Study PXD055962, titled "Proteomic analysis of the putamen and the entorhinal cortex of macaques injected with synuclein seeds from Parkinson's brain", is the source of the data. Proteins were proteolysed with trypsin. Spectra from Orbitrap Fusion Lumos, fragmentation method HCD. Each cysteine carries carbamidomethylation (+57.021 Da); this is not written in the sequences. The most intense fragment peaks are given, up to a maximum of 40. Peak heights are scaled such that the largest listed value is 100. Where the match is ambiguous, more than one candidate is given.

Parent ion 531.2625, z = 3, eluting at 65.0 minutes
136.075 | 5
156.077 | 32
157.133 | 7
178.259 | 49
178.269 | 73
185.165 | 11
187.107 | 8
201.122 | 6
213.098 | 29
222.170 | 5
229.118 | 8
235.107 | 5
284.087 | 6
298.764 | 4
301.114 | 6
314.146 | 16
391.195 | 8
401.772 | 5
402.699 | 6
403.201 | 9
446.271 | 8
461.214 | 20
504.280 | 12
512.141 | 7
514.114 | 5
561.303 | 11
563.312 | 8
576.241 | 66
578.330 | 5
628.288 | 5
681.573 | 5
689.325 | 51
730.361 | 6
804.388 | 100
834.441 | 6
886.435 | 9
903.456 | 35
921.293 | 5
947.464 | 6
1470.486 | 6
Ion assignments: y8++ at 402.70 | b6 at 689.33 | y8 at 804.39 | y9-NH3 at 886.44 | y9 at 903.46
Peptide: M[+15.9949]DDIVVVAQGSQASR
Confidence: possible
Could also be: nothing close
Measured neutral mass: 1590.766 Da